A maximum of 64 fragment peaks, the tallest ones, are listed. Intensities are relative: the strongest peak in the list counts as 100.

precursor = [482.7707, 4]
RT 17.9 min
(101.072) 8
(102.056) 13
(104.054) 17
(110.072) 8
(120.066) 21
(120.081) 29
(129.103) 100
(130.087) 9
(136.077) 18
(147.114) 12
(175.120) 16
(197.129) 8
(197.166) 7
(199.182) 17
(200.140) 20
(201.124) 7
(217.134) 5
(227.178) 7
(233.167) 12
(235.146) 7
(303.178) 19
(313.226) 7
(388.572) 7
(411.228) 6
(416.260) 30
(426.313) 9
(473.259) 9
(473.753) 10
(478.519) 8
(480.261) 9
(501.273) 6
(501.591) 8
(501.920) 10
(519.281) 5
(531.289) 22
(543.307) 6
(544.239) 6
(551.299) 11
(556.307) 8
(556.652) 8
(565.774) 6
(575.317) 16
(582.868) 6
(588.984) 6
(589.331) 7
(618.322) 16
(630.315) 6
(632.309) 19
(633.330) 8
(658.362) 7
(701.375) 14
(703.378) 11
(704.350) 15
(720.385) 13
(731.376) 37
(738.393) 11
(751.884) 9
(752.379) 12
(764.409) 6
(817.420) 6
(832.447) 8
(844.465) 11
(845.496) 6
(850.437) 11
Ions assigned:
- y3, 416.260
- imm F, 120.081
- y4, 531.289
- b2, 200.140
- y2, 303.178
- imm M, 104.054
- y1, 175.120
- y5, 618.322
- internal PFKHLD, 738.393
- b4, 426.313
- y12^2, 751.884
- imm Q, 101.072
- imm H, 110.072
- y12^3, 501.591
- prec-17^4, 478.519
- b3, 313.226
- b10^3, 388.572
- y9^2, 565.774
Match: AKIIPFKHLDM[+15.9949]SDLQR
Estimated probability: 99%
Other possibilities: none close
Elemental formula: C86H142N24O24S | Precursor error: +9.7 ppm | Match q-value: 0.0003 | Taxon: Acididesulfobacillus acetoxydans | Neutral mass: 1927.054 Da

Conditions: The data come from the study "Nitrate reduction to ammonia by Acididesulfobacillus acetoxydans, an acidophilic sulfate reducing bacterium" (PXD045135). Sample from Acididesulfobacillus acetoxydans. Cells sonicated, proteins reduced, alkylated, captured by protein aggregation capture, trypsin digested, C8 cleanup; nanoLC EASY-nLC1000 C18 50 min gradient, Orbitrap Exploris 480 DDA, MaxQuant LFQ. The sample: strain: DSM 29876; material: cells; medium: anoxic basal medium with glycerol and yeast extract; time: mid-exponential phase; treatment: sulfate as electron acceptor (20 mM sulfate). The digestion used trypsin. Mass spectrometer: Orbitrap Exploris 480. Fragmentation method: HCD.